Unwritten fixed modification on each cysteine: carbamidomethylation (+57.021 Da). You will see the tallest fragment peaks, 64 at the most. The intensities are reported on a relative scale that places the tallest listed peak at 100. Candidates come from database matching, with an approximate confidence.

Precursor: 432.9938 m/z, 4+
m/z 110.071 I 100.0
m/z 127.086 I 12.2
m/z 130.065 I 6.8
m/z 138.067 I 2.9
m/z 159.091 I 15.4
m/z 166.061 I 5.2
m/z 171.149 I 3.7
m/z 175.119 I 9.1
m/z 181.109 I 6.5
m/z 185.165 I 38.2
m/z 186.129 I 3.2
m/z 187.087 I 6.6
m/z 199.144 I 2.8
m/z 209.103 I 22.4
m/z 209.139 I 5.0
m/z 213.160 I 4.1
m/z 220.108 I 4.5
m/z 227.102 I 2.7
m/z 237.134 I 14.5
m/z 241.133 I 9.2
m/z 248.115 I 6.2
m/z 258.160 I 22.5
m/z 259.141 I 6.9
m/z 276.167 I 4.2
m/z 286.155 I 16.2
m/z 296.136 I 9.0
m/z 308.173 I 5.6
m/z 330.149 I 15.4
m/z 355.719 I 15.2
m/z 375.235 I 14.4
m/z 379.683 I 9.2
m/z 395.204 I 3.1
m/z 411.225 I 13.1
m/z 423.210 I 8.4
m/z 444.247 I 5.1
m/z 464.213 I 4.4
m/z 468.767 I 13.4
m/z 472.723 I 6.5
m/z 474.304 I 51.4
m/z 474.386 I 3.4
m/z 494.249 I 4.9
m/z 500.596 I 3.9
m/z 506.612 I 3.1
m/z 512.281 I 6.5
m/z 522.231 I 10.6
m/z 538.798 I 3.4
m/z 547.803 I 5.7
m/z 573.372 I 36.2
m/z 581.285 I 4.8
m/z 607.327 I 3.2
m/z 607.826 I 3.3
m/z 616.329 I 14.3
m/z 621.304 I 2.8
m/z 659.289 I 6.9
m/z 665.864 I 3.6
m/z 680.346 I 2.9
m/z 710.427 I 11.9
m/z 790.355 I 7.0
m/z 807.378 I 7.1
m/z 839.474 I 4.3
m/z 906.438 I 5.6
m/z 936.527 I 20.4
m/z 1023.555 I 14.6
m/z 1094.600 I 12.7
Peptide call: LVWVHASPEHVVVTR
Est. probability: 0.99
Other candidates: -
Chemical formula: C80H125N23O20; Precursor mass error: -0.6 ppm; Share of listed intensity explained: 78%; Cleavages seen: 13 of 14; Protein: Inter-alpha-trypsin inhibitor heavy chain H4 (ITIH4, Q14624); Protein positions: 791-805; Protein's organism: Homo sapiens; Specificity: one end was not made by the enzyme; Order taken from the database: L1-V2
Assigned peaks: Imm-H 110.071, y4 474.304, a2 185.165, y5 573.372, y2-H2O 258.160, internal HA 209.103, y8 936.527, internal VW 286.155, Imm-W 159.091, y6++ 355.719, y9 1023.555, internal VH 237.134, y3 375.235, y11++ 616.329, y8++ 468.767, y11+++ 411.225, y10 1094.600, y6 710.427, y1 175.119, internal HAS 296.136, y2-NH3 259.141, internal HA-CO 181.109, y9++ 512.281, y10++ 547.803, internal VHA 308.173, y12+++ 444.247, internal VH-CO 209.139, internal WVHA 494.249, y7 839.474, y2 276.167, b2 213.160, internal VV-CO 171.149, y12++ 665.864, y10-H2O++ 538.798, y11-NH3++ 607.826, y11-H2O++ 607.327, internal VHAS 395.204, internal VV 199.144, internal PE 227.102

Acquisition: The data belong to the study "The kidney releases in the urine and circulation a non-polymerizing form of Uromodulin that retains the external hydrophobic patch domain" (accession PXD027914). The biological material was derived from Homo sapiens. Recorded for this sample: material: urine; method: Orbitrap Exploris 480, FAIMS 3 compensation voltages, 180 min gradient. Peptides were generated by digestion with trypsin. Frag. method: HCD.